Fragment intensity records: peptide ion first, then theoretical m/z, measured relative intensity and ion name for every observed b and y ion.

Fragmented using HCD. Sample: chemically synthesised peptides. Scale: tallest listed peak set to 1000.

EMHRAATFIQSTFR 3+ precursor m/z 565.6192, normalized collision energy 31
1141.600;20 [y10]
1057.525;80 [b9]
999.526;70 [y8]
944.441;330 [b8]
898.478;110 [y7]
797.372;140 [b7]
783.404;30 [y13²⁺]
751.410;320 [y6]
717.884;260 [y12²⁺]
696.325;60 [b6]
649.354;80 [y11²⁺]
638.326;1000 [y5]
593.295;30 [b10²⁺]
529.266;50 [b9²⁺]
510.267;640 [y4]
500.267;90 [y8²⁺]
472.724;170 [b8²⁺]
423.235;120 [y3]
399.190;140 [b7²⁺]
348.666;70 [b6²⁺]
322.187;60 [y2]
319.666;20 [y5²⁺]
313.147;20 [b5²⁺]
175.119;120 [y1]

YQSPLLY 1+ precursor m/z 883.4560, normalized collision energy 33
702.382;170 [b6]
592.334;270 [y5]
589.298;210 [b5]
505.302;1000 [y4]
476.214;70 [b4]
408.249;90 [y3]
379.161;470 [b3]
295.165;720 [y2]
292.129;800 [b2]
182.081;60 [y1]

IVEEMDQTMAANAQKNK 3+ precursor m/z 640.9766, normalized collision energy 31
1450.678;10 [y13]
1319.637;60 [y12]
1204.610;40 [y11]
1076.552;160 [y10]
975.504;180 [y9]
904.419;300 [y16²⁺]
854.885;1000 [y15²⁺]
844.464;220 [y8]
790.364;260 [y14²⁺]
773.426;120 [y7]
725.842;250 [y13²⁺]
717.312;30 [b6]
702.389;110 [y6]
660.322;170 [y12²⁺]
602.809;80 [y11²⁺]
588.346;60 [y5]
538.779;40 [y10²⁺]
517.309;40 [y4]
488.256;20 [y9²⁺]
471.245;20 [b4]
389.251;60 [y3]
342.202;40 [b3]
261.156;80 [y2]
213.160;330 [b2]
147.113;30 [y1]

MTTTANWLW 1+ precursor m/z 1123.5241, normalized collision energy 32
806.350;1000 [b7]
620.271;430 [b6]
506.228;230 [b5]
318.181;310 [y2]
233.095;270 [b2]
205.097;230 [y1]

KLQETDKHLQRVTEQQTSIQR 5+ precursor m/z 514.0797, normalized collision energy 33
982.021;10 [b16²⁺]
917.992;60 [b15²⁺]
862.464;40 [y14²⁺]
853.963;90 [b14²⁺]
843.457;40 [b7]
732.400;30 [y6]
715.362;190 [b6]
689.383;10 [b11²⁺]
656.352;20 [y16³⁺]
655.017;70 [b16³⁺]
618.010;220 [y15³⁺]
612.331;380 [b15³⁺]
611.333;20 [b10²⁺]
604.341;380 [y5]
600.335;20 [b5]
595.312;20 [y10²⁺]
575.311;170 [y14³⁺]
569.644;310 [b14³⁺]
547.304;50 [b9²⁺]
526.630;50 [b13³⁺]
503.294;1000 [y4]
499.287;30 [b4]
495.254;20 [y8²⁺]
490.762;40 [b8²⁺]
459.925;20 [b11³⁺]
416.262;580 [y3]
370.245;30 [b3]
303.178;710 [y2]
302.674;20 [y5²⁺]
252.150;40 [y4²⁺]
242.186;60 [b2]
208.634;60 [y3²⁺]
175.119;320 [y1]

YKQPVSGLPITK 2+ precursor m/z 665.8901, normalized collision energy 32
1083.620;10 [b10]
1039.615;90 [y10]
911.556;1000 [y9]
873.483;40 [b8]
814.503;60 [y8]
715.435;200 [y7]
628.403;90 [y6]
584.358;40 [y11²⁺]
571.381;30 [y5]
458.297;600 [y4]
456.282;20 [y9²⁺]
420.224;660 [b3]
361.245;20 [y3]
292.166;480 [b2]
248.160;160 [y2]
147.113;50 [y1]

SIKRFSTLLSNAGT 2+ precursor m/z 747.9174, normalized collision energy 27
1318.748;48 [b12]
1294.711;24 [y12]
1247.711;119 [b11]
1166.616;24 [y11]
1133.668;190 [b10]
1046.636;571 [b9]
933.552;286 [b8]
820.468;71 [b7]
776.415;24 [y8]
719.420;71 [b6]
688.388;452 [b13²⁺]
675.367;24 [y7]
659.878;1000 [b12²⁺]
647.859;95 [y12²⁺]
632.388;48 [b5]
624.359;619 [b11²⁺]
567.338;167 [b10²⁺]
562.283;95 [y6]
523.821;167 [b9²⁺]
485.319;71 [b4]
467.279;95 [b8²⁺]
449.199;167 [y5]
362.167;119 [y4]
248.124;71 [y3]
201.123;119 [b2]
177.087;71 [y2]
120.066;48 [y1]